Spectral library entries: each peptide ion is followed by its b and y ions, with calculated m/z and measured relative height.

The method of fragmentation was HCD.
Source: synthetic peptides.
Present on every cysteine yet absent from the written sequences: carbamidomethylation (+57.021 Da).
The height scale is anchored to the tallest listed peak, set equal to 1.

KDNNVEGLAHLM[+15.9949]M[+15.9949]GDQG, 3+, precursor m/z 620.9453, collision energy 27
204.098: 0.14 y2
244.129: 0.02 b2
286.145: 0.05 b5²⁺
350.667: 0.05 b6²⁺
358.172: 0.01 b3
379.177: 0.02 b7²⁺
435.719: 0.02 b8²⁺
471.238: 0.01 b9²⁺
472.215: 0.10 b4
539.767: 0.10 b10²⁺
571.283: 0.14 b5
596.309: 0.14 b11²⁺
669.827: 0.53 b12²⁺
700.326: 0.06 b6
743.345: 0.27 b13²⁺
757.348: 0.08 b7
771.856: 0.34 b14²⁺
829.369: 1.00 b15²⁺
870.432: 0.04 b8
893.398: 0.01 b16²⁺
941.469: 0.04 b9
1078.528: 0.02 b10

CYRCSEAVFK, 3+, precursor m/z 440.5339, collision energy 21
147.113: 0.45 y1
240.605: 0.05 b3²⁺
294.181: 0.33 y2
320.620: 0.10 b4²⁺
324.101: 0.06 b2
364.136: 0.11 b5²⁺
393.250: 0.25 y3
428.657: 0.50 b6²⁺
464.176: 0.43 b7²⁺
464.287: 1.00 y4
498.750: 0.78 y8²⁺
580.282: 0.73 y9²⁺
593.329: 0.31 y5
927.345: 0.26 b7
1026.413: 0.22 b8

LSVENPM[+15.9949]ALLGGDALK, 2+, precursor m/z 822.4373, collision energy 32
147.113: 0.09 y1
201.123: 0.25 b2
260.197: 0.07 y2
300.192: 0.06 b3
331.234: 0.11 y3
429.234: 0.20 b4
446.261: 0.04 y4
503.282: 0.10 y5
543.277: 0.09 b5
551.302: 0.64 y11²⁺
560.304: 0.55 y6
608.324: 0.06 y12²⁺
673.388: 0.41 y7
786.472: 0.22 y8
857.509: 0.29 y9
971.487: 0.04 b9
1004.544: 0.11 y10
1084.571: 0.04 b10
1101.597: 1.00 y11
1215.640: 0.24 y12
1344.683: 0.15 y13